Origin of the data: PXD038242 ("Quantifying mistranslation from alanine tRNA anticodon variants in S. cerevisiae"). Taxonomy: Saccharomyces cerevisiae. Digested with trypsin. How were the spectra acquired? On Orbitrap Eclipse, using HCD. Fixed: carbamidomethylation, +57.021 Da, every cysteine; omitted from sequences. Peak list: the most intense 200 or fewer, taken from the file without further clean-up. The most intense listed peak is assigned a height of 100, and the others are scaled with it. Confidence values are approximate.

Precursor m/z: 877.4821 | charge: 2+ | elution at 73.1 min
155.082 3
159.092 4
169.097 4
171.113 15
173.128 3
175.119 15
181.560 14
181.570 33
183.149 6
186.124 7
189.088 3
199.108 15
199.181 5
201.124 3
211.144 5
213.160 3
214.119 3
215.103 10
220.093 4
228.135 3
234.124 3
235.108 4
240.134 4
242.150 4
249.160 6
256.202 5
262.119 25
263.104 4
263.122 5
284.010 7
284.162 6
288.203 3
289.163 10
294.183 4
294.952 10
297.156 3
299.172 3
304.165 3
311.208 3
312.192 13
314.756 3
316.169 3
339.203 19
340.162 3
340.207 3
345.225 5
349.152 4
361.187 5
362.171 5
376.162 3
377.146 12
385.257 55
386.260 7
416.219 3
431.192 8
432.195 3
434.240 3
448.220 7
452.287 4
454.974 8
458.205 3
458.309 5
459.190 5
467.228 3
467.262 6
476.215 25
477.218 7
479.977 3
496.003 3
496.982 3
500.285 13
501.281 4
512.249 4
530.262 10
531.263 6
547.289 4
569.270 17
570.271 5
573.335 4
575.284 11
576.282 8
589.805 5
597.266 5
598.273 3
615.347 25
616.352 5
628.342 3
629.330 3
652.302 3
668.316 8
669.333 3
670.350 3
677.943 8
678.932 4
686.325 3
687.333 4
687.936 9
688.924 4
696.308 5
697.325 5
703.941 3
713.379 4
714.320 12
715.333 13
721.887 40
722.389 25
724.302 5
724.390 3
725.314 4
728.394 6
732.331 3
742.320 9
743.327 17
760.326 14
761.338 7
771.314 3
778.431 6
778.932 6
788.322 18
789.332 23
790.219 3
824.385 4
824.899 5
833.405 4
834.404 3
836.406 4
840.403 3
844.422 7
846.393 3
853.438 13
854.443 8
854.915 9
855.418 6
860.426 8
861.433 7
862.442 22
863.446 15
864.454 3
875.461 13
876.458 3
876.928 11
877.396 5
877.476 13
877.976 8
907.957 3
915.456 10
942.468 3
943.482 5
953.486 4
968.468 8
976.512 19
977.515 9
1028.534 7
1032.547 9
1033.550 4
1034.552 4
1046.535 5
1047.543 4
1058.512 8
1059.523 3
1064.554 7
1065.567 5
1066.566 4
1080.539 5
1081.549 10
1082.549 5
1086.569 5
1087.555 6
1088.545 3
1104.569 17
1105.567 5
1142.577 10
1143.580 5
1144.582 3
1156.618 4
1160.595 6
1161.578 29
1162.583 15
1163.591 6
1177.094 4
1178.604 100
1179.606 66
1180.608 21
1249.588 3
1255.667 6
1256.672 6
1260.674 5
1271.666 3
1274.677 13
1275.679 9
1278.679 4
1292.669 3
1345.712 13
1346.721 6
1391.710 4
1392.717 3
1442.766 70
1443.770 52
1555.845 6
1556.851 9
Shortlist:
1. TPLPAK(+42.01)QTFLDDPLR | 99%
Modified residues: acetylation on K6 | Monoisotopic mass: 1752.9410 Da | Cleavages seen: 12 of 14 | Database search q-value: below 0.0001 | Organism: Saccharomyces cerevisiae | Precursor neutral mass: 1752.950 Da
Peak annotations:
171.113  a2
175.119  y1
199.108  b2
288.203  y2
294.183  b3-H2O
312.192  b3
339.203  int PAK(+42.01)
340.207  int PAK(+42.01) isotope
385.257  y3
386.260  y3 isotope
452.287  int LPAK(+42.01)
467.262  int PAK(+42.01)Q
500.285  y4
547.289  int K(+42.01)QTF
629.330  y10-NH3++
713.379  y12-NH3++
721.887  y12++
722.389  y12++ isotope
728.394  y6
778.431  y13++
778.932  y13++ isotope
875.461  y7
876.458  y7 isotope
877.476  parent++
877.976  parent++ isotope
976.512  y8
977.515  y8 isotope
1086.569  y9-H2O
1104.569  y9
1105.567  y9 isotope
1274.677  y10
1275.679  y10 isotope
1345.712  y11
1346.721  y11 isotope
1442.766  y12
1443.770  y12 isotope
1555.845  y13
1556.851  y13 isotope